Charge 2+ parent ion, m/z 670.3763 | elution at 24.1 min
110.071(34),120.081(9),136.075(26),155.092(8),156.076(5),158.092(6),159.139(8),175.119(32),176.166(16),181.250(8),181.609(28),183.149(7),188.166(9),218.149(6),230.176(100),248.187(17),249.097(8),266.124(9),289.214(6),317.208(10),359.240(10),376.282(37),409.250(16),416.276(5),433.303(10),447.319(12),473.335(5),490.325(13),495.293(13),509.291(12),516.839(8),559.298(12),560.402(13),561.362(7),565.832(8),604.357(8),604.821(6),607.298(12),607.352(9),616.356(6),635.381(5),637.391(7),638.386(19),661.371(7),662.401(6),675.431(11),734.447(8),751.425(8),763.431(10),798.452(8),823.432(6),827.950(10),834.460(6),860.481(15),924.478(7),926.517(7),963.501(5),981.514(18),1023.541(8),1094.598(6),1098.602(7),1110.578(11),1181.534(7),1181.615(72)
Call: [TMT6plex]-SVTSFTELAR
Reliability: 99%
Alternative assignments: -
Formula: C56[13C]4H99N14[15N]O19
Precursor error: +2.6 ppm
Cleavages seen: 8 of 9
From protein: Pyruvate dehydrogenase E1 component (aceE, P0AFG9)
Residues: 758-767
Species: Escherichia coli
Observed mass: 1338.738 Da
Cleavage: one end was not made by the enzyme
Stretches of unproven order: T6-E7
Peak identities: 120.081 is Imm-F, 158.092 is y1-NH3, 175.119 is y1, 317.208 is b1, 359.240 is y3, 416.276 is b2, 604.357 is b4, 661.371 is precursor-H2O++, 751.425 is b5, 823.432 is y7, 834.460 is b6-H2O, 924.478 is y8, 963.501 is b7-H2O, 981.514 is b7, 1023.541 is y9, 1094.598 is b8

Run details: The sample was obtained from Escherichia coli. Sample details: strain: DH5-alpha; material: cell lysate digest; medium: LB broth. Proteins were cut into peptides with trypsin. The spectra come from Orbitrap Fusion, and fragmentation was by HCD.